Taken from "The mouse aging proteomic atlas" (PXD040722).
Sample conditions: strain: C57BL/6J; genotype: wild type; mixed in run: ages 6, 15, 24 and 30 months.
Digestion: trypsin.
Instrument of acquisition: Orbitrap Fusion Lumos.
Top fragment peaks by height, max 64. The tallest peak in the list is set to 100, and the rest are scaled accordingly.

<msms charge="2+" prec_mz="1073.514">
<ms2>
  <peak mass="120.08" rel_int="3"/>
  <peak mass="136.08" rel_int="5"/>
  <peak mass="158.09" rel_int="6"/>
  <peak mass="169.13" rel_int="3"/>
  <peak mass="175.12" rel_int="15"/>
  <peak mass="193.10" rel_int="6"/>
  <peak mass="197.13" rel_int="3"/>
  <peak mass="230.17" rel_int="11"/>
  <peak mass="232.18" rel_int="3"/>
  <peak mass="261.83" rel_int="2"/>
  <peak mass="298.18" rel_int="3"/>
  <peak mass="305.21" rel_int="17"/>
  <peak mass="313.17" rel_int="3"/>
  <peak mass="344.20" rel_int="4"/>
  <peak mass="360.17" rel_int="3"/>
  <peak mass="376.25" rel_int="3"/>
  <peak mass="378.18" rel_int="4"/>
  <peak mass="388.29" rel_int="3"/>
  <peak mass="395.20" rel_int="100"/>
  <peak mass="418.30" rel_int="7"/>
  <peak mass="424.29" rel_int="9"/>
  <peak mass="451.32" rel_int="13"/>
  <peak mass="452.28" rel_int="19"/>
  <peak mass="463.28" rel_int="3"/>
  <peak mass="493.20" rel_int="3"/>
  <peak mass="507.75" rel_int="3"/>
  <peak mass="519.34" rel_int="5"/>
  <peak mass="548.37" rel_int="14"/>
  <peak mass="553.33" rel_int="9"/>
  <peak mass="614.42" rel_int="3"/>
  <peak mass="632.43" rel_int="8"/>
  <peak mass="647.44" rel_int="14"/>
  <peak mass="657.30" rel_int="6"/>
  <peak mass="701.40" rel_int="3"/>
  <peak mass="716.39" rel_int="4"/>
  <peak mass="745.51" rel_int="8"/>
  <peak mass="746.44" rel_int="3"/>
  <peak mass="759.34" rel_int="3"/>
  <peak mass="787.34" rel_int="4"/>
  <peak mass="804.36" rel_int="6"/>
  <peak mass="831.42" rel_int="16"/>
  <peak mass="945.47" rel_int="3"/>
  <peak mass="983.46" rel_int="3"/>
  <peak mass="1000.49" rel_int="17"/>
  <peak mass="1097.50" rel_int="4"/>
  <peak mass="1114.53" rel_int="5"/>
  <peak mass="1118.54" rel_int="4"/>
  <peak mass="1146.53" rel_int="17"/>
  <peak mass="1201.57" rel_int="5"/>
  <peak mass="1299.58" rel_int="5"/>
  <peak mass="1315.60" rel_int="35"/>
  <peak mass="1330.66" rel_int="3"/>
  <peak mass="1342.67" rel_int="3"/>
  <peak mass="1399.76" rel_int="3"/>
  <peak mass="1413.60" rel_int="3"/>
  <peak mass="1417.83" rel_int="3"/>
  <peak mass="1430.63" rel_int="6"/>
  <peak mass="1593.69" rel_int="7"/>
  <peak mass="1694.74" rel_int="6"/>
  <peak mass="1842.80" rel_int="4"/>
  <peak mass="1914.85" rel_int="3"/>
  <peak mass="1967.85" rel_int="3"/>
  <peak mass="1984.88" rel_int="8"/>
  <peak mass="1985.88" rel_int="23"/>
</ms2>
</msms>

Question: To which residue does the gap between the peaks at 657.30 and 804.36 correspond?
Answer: The difference is 147.06, which corresponds to phenylalanine (F), residue mass 147.07.

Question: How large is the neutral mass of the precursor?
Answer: 2145.013 Da, calculated as (m/z − 1.00728) × 2.

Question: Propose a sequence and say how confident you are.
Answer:
  [TMTpro]-FTYDNSNPVFFDGYR (confidence 0.99)

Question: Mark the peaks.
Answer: {"175.12": "y1", "395.20": "y3", "657.30": "y5", "804.36": "y6", "1000.49": "y8", "1114.53": "y9", "1201.57": "y10", "1315.60": "y11", "1430.63": "y12", "1593.69": "y13", "1694.74": "y14", "452.28": "b1", "553.33": "b2", "716.39": "b3", "831.42": "b4", "945.47": "b5", "1146.53": "b7", "1342.67": "b9", "158.09": "y1-NH3", "378.18": "y3-NH3", "493.20": "y4-NH3", "787.34": "y6-NH3", "983.46": "y8-NH3", "1097.50": "y9-NH3", "1413.60": "y12-NH3", "424.29": "a1", "1118.54": "a7", "169.13": "PV-CO internal", "197.13": "PV internal", "344.20": "PVF internal", "120.08": "imm. F", "136.08": "imm. Y", "305.21": "whole tag"}

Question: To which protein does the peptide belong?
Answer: Integrin alpha-IIb (Itga2b, Q9QUM0), residues 251 to 265.